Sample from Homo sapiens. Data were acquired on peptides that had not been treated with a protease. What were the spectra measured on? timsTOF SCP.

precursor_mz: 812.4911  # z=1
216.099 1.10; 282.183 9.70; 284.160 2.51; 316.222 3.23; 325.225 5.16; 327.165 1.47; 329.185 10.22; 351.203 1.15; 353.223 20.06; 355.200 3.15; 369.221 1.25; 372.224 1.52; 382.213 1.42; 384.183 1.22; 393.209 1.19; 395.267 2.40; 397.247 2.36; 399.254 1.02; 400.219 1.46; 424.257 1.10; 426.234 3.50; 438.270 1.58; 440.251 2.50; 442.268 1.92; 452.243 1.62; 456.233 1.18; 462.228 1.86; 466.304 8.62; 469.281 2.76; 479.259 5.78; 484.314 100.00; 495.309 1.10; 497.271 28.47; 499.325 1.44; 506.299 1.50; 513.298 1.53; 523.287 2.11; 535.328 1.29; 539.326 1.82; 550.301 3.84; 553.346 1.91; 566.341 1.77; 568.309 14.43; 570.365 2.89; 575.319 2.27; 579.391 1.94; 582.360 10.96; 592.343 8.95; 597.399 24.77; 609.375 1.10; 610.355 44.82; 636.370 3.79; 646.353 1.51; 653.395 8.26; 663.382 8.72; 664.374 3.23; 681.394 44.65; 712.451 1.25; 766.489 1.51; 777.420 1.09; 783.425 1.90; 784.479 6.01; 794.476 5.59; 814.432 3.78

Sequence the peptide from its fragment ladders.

The precursor appears at m/z 812.4911 with charge 1+; its neutral mass is 811.484 Da.

Reading from the C-terminal end, the y series starts at water plus a proton (19.018):
y(n) 316.222: +297.204 = an unresolved gap
y(n) 484.314: +168.092 = perhaps A + P (order unknown)
y(n) 597.399: +113.085 = L/I
Delta (MH+ - last y): 215.09 = perhaps N + T, or Q + S (order unknown)

The b ladder begins at 1.007 (a proton) and is read from the N-terminus:
b2 216.099: +215.092 = perhaps N + T, or Q + S (order unknown)
b3 329.185: +113.086 = L/I
b4 426.234: +97.049 = P
b5 497.271: +71.037 = A
b6 610.355: +113.084 = L/I
b7 681.394: +71.039 = A
Spacing between the final b ion and MH+ minus water: 113.09 = L/I

Sequence with mass gaps: {215.092}LPALAL. L is written for L/I.

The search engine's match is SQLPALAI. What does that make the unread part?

The gap of 215.092 is SQ, calculated 215.091.
The whole peptide comes to 811.480 Da, against 811.484 measured.

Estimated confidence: 0.99
Marked peaks: 316.22 y3 +LAI | 484.31 y5 +PA | 597.40 y6 +L | 216.10 b2 +SQ | 329.19 b3 +L | 426.23 b4 +P | 497.27 b5 +A | 610.36 b6 +L | 681.39 b7 +A | 479.26 b5-18 | 592.34 b6-18 | 663.38 b7-18 | 664.37 b7-17 | 469.28 a5 | 582.36 a6 | 653.40 a7 | 794.48 parent-18 | 282.18 internal LPA | 353.22 internal PALA | 395.27 internal LPAL